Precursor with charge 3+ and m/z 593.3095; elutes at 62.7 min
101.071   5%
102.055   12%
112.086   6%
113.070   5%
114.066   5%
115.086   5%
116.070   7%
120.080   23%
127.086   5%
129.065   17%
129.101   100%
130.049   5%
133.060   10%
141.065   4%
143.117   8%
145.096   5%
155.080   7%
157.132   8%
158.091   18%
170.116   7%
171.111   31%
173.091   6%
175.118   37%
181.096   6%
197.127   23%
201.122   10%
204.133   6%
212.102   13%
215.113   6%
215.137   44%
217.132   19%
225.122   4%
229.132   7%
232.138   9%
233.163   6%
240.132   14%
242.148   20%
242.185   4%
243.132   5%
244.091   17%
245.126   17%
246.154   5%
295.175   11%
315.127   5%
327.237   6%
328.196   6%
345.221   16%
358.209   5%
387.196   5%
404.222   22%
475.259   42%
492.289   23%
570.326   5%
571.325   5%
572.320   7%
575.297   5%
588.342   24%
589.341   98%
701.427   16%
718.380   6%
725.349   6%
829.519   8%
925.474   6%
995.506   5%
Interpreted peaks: 101.071 -> internal GA-CO; 102.055 -> E immonium; 112.086 -> R-NH3 immonium; 120.080 -> F immonium; 129.065 -> internal GA; 143.117 -> a2; 158.091 -> y1-NH3; 171.111 -> b2; 175.118 -> y1; 215.113 -> y2-NH3; 217.132 -> internal PF-CO; 232.138 -> y2; 233.163 -> b5-H2O^2; 242.148 -> b3; 242.185 -> internal IK; 245.126 -> internal PF; 295.175 -> y5^2; 328.196 -> y3-NH3; 345.221 -> y3; 358.209 -> internal PFL; 475.259 -> y4-NH3; 492.289 -> y4; 572.320 -> y5-NH3; 589.341 -> y5; 718.380 -> y6
Top hit: LGAIKFGGDNSEPFLGR - 99%
Mods: none; Monoisotopic mass: 1776.9159 Da; Bonds covered: 8 of 16; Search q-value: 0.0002; Observed mass: 1776.907 Da; Residues the ladder does not order: L1-G2, I4-S11

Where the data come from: Sample: Streptomyces coelicolor A3(2). Sample details: strain: A3(2); material: 70S ribosome fraction; genotype: wild type; treatment: untreated. The digesting enzyme was trypsin. The measurements used Q Exactive as the mass spectrometer and HCD for fragmentation.